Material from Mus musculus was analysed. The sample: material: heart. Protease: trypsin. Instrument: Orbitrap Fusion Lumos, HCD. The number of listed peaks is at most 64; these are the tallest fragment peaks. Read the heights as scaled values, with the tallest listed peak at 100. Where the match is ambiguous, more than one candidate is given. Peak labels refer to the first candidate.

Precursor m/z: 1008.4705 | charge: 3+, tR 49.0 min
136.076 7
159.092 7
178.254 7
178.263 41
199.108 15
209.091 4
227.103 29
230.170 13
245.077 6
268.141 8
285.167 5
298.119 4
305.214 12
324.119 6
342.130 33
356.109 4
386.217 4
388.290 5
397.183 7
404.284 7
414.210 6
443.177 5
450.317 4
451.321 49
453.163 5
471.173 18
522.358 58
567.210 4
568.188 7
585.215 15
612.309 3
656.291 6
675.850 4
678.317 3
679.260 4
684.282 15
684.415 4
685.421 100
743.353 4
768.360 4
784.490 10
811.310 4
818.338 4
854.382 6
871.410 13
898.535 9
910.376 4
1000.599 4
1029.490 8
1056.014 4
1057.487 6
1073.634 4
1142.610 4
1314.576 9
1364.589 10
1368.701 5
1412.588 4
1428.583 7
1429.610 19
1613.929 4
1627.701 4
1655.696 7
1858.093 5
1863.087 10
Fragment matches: [(136.076, "imm(Y)"), (159.092, "imm(W)"), (199.108, "internal PT"), (209.091, "internal EP-H2O"), (227.103, "internal EP"), (245.077, "internal ED"), (268.141, "b2-NH3"), (285.167, "b2"), (305.214, "cleaved tag"), (324.119, "internal EDP-H2O"), (342.130, "internal EDP"), (386.217, "a3"), (397.183, "b3-NH3"), (414.210, "b3"), (451.321, "y1"), (471.173, "internal EDPE"), (522.358, "y2"), (585.215, "internal PEDEN"), (612.309, "b5"), (675.850, "y9-H2O++"), (684.282, "internal PEDENV"), (685.421, "y3"), (743.353, "b6"), (784.490, "y4"), (854.382, "b7-NH3"), (871.410, "b7"), (898.535, "y5"), (1029.490, "a8"), (1057.487, "b8"), (1142.610, "y7"), (1314.576, "b10"), (1368.701, "y9"), (1412.588, "b11-NH3"), (1429.610, "b11"), (1655.696, "b13")]
Peptide: QREPTMQWQEDPEPEDENVYAK[TMTpro] [firm, 99%]
Formula: C124[13C]7H196N32[15N]2O46S
Precursor error: -1.4 ppm
Matched intensity: 73%
Source protein: NADH dehydrogenase [ubiquinone] 1 beta subcomplex subunit 11, mitochondrial (Ndufb11, O09111)
Protein's organism: Mus musculus
Measured neutral mass: 3022.390 Da
Order taken from the database: Q1-R2, P4-T5, Q9-E10, P12-E13, P14-E15, D16-E17